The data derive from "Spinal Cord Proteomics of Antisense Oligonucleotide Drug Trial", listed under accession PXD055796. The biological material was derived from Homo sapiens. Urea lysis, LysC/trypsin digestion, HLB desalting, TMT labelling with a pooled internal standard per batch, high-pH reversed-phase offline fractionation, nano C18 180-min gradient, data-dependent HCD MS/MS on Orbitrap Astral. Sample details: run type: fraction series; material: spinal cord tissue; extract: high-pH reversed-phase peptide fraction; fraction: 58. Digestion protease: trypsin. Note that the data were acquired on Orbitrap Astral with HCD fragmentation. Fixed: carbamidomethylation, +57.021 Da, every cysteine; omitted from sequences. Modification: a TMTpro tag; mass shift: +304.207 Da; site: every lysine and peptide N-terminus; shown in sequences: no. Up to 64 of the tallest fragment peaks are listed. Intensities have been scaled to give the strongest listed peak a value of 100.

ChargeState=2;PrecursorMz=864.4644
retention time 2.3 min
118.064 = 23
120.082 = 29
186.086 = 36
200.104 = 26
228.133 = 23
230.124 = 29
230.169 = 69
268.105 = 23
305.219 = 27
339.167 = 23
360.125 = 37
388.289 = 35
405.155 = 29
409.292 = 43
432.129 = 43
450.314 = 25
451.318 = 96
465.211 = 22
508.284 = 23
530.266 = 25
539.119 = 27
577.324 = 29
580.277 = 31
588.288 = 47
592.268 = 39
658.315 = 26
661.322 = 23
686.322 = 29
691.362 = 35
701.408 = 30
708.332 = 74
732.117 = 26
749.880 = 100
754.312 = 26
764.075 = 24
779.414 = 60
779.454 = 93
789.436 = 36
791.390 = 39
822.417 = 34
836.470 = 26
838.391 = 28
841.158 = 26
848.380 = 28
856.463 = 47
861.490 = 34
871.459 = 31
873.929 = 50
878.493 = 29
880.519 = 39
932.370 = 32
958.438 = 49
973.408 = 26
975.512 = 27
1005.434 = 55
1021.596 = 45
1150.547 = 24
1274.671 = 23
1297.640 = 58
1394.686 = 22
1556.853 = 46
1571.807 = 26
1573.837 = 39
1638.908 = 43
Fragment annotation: y1 451.32, y4 779.45, b2 580.28, b3 708.33
Possible sequences:
1. CDQLQAEQK (probable, 90%)
Modifications: only the fixed ones
Molecular formula: C60[13C]14H124N16[15N]4O24S
Calculated mass: 1726.9169 Da
Precursor mass error: -1.5 ppm
Explained intensity: 12%
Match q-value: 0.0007
Protein's organism: Homo sapiens
Observed mass: 1726.914 Da